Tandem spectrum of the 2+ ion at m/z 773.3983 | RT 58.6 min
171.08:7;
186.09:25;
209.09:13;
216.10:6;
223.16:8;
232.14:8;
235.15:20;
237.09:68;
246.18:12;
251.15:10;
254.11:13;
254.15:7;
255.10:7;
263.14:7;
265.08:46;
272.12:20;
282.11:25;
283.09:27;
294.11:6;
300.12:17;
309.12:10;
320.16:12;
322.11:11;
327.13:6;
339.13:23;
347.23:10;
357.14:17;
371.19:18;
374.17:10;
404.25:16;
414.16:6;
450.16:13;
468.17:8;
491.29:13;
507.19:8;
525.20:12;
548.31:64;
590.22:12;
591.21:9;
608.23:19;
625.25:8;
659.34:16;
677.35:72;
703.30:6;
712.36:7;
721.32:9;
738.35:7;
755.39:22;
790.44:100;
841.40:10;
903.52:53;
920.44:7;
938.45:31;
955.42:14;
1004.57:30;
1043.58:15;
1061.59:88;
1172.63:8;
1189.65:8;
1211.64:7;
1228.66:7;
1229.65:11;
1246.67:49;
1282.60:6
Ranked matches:
* (+42.01)-QEGQGTIIEGSGTVK	0.50
Measured neutral mass: 1544.782 Da
What each peak is:
mz,ion
171.08,b1+
186.09,int GQ
246.18,y2+
272.12,a2+
282.11,b2-H2O+
283.09,b2-NH3+
300.12,b2+
339.13,b3-H2O+
347.23,y3+
357.14,b3+
404.25,y4+
468.17,b4-NH3+
491.29,y5+
525.20,b5-NH3+
548.31,y6+
659.34,y7-H2O+
677.35,y7+
738.35,b7-H2O+
790.44,y8+
903.52,y9+
1004.57,y10+
1043.58,y11-H2O+
1061.59,y11+
1172.63,y12-NH3+
1189.65,y12+
1228.66,y13-H2O+
1229.65,y13-NH3+
1246.67,y13+
1282.60,b13-H2O+

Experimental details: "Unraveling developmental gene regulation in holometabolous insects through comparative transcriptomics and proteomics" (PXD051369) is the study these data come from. Organism(s): Bombyx mori. Experimental condition: material: whole animal; time: egg, freshly laid (white); stage: egg. Digested with trypsin. Instrument: Orbitrap Exploris 480; fragmentation: HCD.